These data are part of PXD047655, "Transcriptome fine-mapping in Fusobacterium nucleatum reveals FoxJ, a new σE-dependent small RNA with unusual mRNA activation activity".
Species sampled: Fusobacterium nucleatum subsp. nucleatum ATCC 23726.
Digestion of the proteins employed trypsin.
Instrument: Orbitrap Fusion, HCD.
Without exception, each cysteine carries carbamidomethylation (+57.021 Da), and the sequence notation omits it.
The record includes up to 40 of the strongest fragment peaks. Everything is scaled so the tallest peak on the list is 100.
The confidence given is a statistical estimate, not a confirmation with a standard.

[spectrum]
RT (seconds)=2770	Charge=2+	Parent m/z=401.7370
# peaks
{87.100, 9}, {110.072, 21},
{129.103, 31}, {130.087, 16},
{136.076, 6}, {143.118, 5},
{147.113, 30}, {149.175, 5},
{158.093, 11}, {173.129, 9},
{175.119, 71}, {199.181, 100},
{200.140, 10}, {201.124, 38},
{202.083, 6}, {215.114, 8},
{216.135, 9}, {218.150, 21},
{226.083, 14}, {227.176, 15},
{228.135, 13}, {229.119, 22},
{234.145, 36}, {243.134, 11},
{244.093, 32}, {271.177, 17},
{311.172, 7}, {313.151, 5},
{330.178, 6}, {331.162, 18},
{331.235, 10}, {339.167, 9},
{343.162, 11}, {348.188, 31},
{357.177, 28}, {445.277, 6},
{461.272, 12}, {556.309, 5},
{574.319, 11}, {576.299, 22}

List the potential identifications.
* LIDINSK (confident)

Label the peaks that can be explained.
y1-18 (129.103); y1-17 (130.087); y1 (147.113); a2 (199.181); y2-18 (216.135); b2 (227.176); y2 (234.145); y3-18 (330.178); y3-17 (331.162); DIN internal (343.162); y3 (348.188); y4 (461.272); y5 (576.299)

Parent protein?
Peptidase S8/S53 domain-containing protein (HMPREF0397_1075, D5RCZ0), residues 52 to 58.

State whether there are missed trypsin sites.
There are none.